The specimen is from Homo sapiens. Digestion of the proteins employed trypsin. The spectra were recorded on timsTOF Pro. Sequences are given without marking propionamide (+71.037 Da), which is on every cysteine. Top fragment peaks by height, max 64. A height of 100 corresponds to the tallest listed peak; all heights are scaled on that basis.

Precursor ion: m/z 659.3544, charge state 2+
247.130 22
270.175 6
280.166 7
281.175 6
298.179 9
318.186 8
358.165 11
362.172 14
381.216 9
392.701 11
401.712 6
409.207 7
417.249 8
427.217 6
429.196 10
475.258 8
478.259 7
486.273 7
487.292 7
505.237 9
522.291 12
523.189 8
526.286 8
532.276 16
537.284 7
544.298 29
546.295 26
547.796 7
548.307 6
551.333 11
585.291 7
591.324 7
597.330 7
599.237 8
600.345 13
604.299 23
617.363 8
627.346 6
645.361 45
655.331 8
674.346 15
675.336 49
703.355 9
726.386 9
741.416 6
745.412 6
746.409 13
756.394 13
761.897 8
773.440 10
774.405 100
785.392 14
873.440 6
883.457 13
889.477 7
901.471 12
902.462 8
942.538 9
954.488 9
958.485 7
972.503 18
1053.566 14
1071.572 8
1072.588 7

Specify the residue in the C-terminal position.
The residue is aspartate (D).

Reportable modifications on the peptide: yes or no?
No modification to report.

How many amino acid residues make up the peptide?
12 residues in total.

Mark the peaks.
247.13 y_2; 280.17 internal PTV-H2O; 298.18 internal PTV; 362.17 internal FVD; 417.25 b_4; 427.22 internal EPTV; 475.26 internal FVDL; 526.29 y_5-H2O; 532.28 b_5; 544.30 y_5; 617.36 a_6; 627.35 b_6-H2O; 645.36 b_6; 655.33 y_6-H2O; 746.41 a_7; 756.39 b_7-H2O; 774.41 b_7; 954.49 b_9-H2O; 972.50 b_9; 1053.57 b_10-H2O; 1071.57 b_10

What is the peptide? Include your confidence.
  AVFVDLEPTVID | 0.99

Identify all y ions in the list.
y2 and y5.

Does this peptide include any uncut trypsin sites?
Count: 0.

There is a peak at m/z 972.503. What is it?
mz=972.503; ion=b_9; description=the first 9 residues (AVFVDLEPT), charge 1+

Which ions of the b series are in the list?
b4, b5, b6, b7, b9 and b10.